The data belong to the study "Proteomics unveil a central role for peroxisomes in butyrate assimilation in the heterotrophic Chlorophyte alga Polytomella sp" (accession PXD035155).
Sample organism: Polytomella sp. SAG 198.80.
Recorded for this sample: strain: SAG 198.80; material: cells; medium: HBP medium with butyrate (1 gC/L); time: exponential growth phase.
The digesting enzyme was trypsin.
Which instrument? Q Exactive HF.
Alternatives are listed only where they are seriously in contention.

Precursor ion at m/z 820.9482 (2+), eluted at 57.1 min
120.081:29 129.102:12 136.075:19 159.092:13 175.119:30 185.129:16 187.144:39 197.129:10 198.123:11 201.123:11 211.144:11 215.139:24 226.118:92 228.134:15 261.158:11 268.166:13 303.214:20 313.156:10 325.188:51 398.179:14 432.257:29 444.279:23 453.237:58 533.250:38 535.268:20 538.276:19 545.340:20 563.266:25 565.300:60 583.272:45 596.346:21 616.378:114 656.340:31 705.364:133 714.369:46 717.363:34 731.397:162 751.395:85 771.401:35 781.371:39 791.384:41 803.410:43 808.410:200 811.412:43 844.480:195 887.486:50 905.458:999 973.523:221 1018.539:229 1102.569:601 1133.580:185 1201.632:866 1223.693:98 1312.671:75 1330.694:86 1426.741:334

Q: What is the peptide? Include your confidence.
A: {"TLPQVEEIDAILSGR": "near certain, 99%"}

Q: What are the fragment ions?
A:
1201.63,y11
1102.57,y10
1426.74,y13
973.52,y9
844.48,y8
731.40,y7
705.36,y13-NH3²⁺
616.38,y6
226.12,internal PQ
1312.67,y12-NH3
325.19,internal PQV
714.37,y7-NH3
583.27,internal PQVEE
187.14,a2
656.34,y12-H2O²⁺
175.12,y1
432.26,y4
215.14,b2
545.34,y5
228.13,internal QV
201.12,internal LS
211.14,internal LP
198.12,internal PQ-CO
197.13,b2-H2O
Probably mixed in: LAAC[Carbamidomethyl]FLDSM[Oxidation]ANLDLPGWGYGIR (3+, m/z 819.40): b2 185.13, b5 563.27, y7 808.41, y8 905.46, y9 1018.54